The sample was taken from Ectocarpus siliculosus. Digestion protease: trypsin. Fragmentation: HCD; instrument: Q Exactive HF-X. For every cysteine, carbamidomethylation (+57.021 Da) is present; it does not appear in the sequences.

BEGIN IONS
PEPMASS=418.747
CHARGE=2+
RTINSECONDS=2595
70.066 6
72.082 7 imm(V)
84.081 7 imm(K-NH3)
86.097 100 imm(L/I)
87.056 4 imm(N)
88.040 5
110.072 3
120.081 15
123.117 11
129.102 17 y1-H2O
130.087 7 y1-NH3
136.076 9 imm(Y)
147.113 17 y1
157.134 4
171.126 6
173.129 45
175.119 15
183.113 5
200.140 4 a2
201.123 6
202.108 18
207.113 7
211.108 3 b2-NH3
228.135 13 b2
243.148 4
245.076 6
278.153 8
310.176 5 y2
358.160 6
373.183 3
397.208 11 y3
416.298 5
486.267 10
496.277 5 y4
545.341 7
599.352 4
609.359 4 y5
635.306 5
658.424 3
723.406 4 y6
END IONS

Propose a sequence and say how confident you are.
INLVSYK
How sure: 99%
Another precursor seems to contribute: RDTLLLELKR (3+), giving 175.119 y1 | 373.183 b3 | 416.298 y3 | 486.267 b4 | 545.341 y4 | 599.352 b5 | 658.424 y5